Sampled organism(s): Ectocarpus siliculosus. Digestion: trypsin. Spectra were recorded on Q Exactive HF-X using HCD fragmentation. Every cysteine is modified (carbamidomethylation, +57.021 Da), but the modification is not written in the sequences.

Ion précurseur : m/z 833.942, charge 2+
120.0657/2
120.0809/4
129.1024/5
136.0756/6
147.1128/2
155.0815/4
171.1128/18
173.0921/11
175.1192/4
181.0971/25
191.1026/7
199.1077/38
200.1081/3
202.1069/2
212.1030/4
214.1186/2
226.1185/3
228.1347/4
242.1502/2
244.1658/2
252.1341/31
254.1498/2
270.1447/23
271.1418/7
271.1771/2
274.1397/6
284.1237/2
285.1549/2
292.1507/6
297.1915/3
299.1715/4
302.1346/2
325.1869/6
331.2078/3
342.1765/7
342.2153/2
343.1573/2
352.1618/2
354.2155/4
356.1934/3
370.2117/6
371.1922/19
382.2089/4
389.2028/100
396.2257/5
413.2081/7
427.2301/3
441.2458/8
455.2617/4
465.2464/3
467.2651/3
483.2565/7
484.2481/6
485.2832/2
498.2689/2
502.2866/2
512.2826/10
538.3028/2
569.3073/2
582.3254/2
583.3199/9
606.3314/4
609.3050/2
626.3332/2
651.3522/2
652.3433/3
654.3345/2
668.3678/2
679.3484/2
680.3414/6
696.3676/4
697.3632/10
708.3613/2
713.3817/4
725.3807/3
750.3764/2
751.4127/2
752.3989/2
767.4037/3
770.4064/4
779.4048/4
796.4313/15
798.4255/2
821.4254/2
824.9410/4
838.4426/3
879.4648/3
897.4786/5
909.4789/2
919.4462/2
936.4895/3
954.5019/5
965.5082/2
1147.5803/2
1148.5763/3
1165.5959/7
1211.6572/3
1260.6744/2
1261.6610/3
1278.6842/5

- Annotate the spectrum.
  {"120.0657": "y(1)", "191.1026": "y(2)", "292.1507": "y(3)", "389.2028": "y(4)", "502.2866": "y(5)", "713.3817": "y(8)", "770.4064": "y(9)", "228.1347": "b(3)", "299.1715": "b(4)", "370.2117": "b(5)", "441.2458": "b(6)", "512.2826": "b(7)", "583.3199": "b(8)", "697.3632": "b(9)", "796.4313": "b(10)", "897.4786": "b(11)", "954.5019": "b(12)", "1165.5959": "b(15)", "1278.6842": "b(16)", "173.0921": "y(2)-H2O", "274.1397": "y(3)-H2O", "371.1922": "y(4)-H2O", "752.3989": "y(9)-H2O", "679.3484": "b(9)-H2O", "680.3414": "b(9)-NH3", "779.4048": "b(10)-NH3", "879.4648": "b(11)-H2O", "936.4895": "b(12)-H2O", "1147.5803": "b(15)-H2O", "1148.5763": "b(15)-NH3", "1260.6744": "b(16)-H2O", "1261.6610": "b(16)-NH3", "129.1024": "a(2)", "271.1771": "a(4)", "342.2153": "a(5)", "824.9410": "precursor-H2O++", "155.0815": "int. GP", "171.1128": "int. GI", "181.0971": "int. PT-H2O", "199.1077": "int. PT", "212.1030": "int. GPG", "214.1186": "int. NV", "252.1341": "int. PTA-H2O", "270.1447": "int. PTA", "271.1418": "int. GAAA", "285.1549": "int. ANV", "325.1869": "int. PGGI", "356.1934": "int. AANV"}

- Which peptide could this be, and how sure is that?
  - VGAAAAAANVTGPGGIPTAT | 0.99

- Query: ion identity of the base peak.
  m/z 389.2028 is y(4): the last 4 residues (PTAT), charge 1+.

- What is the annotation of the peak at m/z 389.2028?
  That's y(4) at m/z 389.2028, in other words the last 4 residues (PTAT), charge 1+.

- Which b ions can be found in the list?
  b3, b4, b5, b6, b7, b8, b9, b10, b11, b12, b15 and b16.